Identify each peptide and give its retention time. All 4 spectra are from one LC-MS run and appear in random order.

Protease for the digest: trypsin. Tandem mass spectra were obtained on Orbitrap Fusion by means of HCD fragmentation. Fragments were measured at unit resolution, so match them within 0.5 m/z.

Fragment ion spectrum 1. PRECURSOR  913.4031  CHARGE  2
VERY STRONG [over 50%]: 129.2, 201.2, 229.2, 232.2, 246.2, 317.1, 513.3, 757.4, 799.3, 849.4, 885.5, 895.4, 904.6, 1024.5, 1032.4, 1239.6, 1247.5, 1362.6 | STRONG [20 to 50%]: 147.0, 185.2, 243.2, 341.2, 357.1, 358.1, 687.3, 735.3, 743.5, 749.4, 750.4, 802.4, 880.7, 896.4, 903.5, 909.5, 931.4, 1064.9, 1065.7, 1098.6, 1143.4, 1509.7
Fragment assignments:
ion	m/z
y2	232.2
y5	513.3
y7	687.3
y8	802.4
y9	931.4
y10	1032.4
y12	1247.5
y13	1362.6
y14	1509.7
b2	246.2
b3	317.1
b8	895.4
b9	1024.5
precursor-H2O²⁺	904.6
First choice: MNAFDSQTEDSSPAIGR (secure)
RT (min): 37.4

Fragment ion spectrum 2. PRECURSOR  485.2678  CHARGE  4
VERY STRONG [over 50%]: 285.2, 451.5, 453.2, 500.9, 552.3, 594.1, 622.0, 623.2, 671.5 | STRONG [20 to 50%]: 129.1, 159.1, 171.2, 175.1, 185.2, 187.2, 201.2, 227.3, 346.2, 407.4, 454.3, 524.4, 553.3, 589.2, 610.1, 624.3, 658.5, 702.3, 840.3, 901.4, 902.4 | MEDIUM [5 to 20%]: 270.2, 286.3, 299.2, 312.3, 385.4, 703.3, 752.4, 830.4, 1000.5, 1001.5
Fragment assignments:
ion	m/z
y1	175.1
y3	346.2
y5	589.2
y6	702.3
y7	830.4
y8	901.4
y8²⁺	451.5
y9	1000.5
y9²⁺	500.9
y11²⁺	594.1
y12²⁺	658.5
b2	285.2
b4	453.2
b4²⁺	227.3
b5	552.3
b6²⁺	312.3
b7	752.4
a1	129.1
b4 isotope	454.3
b5 isotope	553.3
First choice: RQPAVAESVVAQIKDGNR (secure)
RT (min): 27.3

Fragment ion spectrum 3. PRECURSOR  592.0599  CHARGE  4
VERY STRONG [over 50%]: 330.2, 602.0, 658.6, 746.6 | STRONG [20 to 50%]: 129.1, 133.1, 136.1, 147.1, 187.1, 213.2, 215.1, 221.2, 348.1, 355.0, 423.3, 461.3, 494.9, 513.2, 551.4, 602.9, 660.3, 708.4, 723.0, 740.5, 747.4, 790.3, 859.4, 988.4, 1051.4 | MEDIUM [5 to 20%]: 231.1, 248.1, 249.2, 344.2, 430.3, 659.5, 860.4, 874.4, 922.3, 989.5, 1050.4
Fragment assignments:
ion	m/z
y1	147.1
y2	248.1
y8	859.4
y8²⁺	430.3
y9	988.4
y9²⁺	494.9
y10²⁺	551.4
y11²⁺	602.0
y12²⁺	658.6
y13²⁺	723.0
y18³⁺	708.4
y19³⁺	746.6
b5	513.2
b7	790.3
b8²⁺	461.3
b9	1050.4
y2-NH3	231.1
b2 or y1-H2O	129.1
y6²⁺ or y3-NH3	330.2
b20³⁺ or y19-H2O³⁺	740.5
Y immonium	136.1
y9 isotope	989.5
First choice: GADLRYNMELTLEEAVRGVTK (secure)
RT (min): 81.2

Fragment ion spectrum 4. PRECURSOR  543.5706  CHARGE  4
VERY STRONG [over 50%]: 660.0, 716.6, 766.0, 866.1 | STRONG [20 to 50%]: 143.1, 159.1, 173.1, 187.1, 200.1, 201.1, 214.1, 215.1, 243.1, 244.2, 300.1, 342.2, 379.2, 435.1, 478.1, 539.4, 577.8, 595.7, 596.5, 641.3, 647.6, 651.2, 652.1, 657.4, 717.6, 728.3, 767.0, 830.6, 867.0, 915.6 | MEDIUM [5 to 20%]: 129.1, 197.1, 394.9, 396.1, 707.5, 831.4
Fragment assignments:
ion	m/z
y10²⁺	595.7
y11²⁺	660.0
y12²⁺	716.6
y12³⁺	478.1
y13²⁺	766.0
y14²⁺	830.6
y15²⁺	866.1
y15³⁺	577.8
y16²⁺	915.6
b2	214.1
b3	342.2
b6	641.3
y1-H2O	129.1
y12-H2O²⁺	707.5
b2-NH3	197.1
First choice: VNQVAEVLQLAHLLDRKPK (secure)
RT (min): 69.0